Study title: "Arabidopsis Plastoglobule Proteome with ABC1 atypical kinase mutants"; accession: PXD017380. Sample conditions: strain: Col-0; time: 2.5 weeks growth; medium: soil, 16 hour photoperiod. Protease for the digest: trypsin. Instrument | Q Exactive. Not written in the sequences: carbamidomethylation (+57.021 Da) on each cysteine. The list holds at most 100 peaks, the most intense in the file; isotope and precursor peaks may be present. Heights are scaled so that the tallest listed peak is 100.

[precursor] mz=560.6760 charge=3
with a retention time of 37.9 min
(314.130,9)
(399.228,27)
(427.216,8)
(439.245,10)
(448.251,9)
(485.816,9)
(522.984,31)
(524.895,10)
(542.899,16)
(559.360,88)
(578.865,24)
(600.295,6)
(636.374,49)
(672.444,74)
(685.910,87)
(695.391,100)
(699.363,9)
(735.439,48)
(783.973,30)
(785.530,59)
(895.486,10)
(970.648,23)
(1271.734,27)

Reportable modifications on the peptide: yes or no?
No reportable modification.

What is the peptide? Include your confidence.
LPVVDADGKLIGILTR
Probability: 0.99

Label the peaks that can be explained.
  672.444 y6
  785.530 y7
  970.648 y9
  578.865 y11++
  1271.734 y12
  636.374 y12++
  685.910 y13++
  735.439 y14++
  783.973 y15++
  522.984 y15+++
  895.486 b9
  448.251 b9++
  439.245 b9-H2O++